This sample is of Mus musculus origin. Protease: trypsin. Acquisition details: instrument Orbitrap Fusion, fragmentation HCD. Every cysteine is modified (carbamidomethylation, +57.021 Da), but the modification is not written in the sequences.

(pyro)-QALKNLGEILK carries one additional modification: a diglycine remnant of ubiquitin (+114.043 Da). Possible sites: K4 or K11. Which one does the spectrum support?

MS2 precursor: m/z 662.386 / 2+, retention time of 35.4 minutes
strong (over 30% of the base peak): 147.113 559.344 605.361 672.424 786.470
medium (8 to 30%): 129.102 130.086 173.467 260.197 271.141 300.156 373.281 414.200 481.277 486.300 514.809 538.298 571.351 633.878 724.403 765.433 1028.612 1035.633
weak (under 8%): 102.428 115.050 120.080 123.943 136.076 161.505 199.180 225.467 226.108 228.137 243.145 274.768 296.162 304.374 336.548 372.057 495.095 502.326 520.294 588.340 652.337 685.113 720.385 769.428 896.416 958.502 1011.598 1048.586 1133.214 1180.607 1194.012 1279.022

Modification site K4, peptide (pyro)-QALK(gg)NLGEILK. K4 fits y1 at 147.113, y5 at 559.344 and y6 at 672.424; the alternative, K11, fails to.

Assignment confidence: confident, 99%
Peak assignments: 129.102 [y1-H2O]; 130.086 [y1-NH3]; 147.113 [y1]; 260.197 [y2]; 296.162 [b3]; 300.156 [internal-LGE]; 373.281 [y3]; 414.200 [internal-NLGE]; 502.326 [y4]; 514.809 [y8^2]; 520.294 [b4-H2O]; 538.298 [b4]; 559.344 [y5]; 571.351 [y9^2]; 652.337 [b5]; 672.424 [y6]; 765.433 [b6]; 786.470 [y7]; 1028.612 [y8]